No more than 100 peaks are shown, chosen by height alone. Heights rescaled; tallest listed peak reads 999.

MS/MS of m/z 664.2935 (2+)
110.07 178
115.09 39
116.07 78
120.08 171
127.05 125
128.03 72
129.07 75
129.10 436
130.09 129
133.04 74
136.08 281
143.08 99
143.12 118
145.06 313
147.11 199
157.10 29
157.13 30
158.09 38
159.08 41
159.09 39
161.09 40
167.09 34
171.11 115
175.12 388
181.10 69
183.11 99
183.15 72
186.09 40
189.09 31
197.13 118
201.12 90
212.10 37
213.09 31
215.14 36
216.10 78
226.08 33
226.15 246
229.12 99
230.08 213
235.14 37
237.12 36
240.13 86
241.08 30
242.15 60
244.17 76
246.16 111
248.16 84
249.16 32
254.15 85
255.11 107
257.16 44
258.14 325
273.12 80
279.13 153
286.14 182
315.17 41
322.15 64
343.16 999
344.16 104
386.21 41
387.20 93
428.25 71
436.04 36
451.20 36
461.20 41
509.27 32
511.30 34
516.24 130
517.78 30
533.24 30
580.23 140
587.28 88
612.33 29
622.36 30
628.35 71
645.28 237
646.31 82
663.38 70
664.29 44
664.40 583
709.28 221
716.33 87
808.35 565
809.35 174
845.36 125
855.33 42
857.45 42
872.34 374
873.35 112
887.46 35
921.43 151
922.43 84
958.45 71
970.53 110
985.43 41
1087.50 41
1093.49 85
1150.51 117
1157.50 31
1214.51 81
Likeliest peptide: LGD(cam)LYEEEM(ox)R - 0.75 / (cam)-LGDLYEEEM(ox)R - 0.15
The site of the modification is ambiguous.
From protein: Vimentin (VIM, P08670)
Protein positions: 146-155
Species: Homo sapiens
Measured neutral mass: 1326.572 Da
Explained peaks, taking the likeliest candidate: 175.12: y1+, 322.15: y2+, 451.20: y3+, 580.23: y4+, 709.28: y5+, 872.34: y6+, 985.43: y7+, 1157.50: y8+, 1214.51: y9+, 171.11: b2+, 343.16: b3+, 158.09: y1-NH3+, 387.20: y3-CH4SO+, 516.24: y4-CH4SO+, 645.28: y5-CH4SO+, 808.35: y6-CH4SO+, 855.33: y6-NH3+, 921.43: y7-CH4SO+, 143.12: a2+, 315.17: a3+, 136.08: Imm-Y, 344.16: b3+ 13C, 809.35: y6-CH4SO+ 13C, 873.35: y6+ 13C, 922.43: y7-CH4SO+ 13C

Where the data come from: organism=Homo sapiens. Sample conditions: strain: HEK293T; material: cells; genotype: Flag empty vector; treatment: pull-down control (Flag empty vector); extract: anti-Flag immunoprecipitate. The proteins underwent trypsin digestion. Fragmentation by HCD; spectra measured on Q Exactive.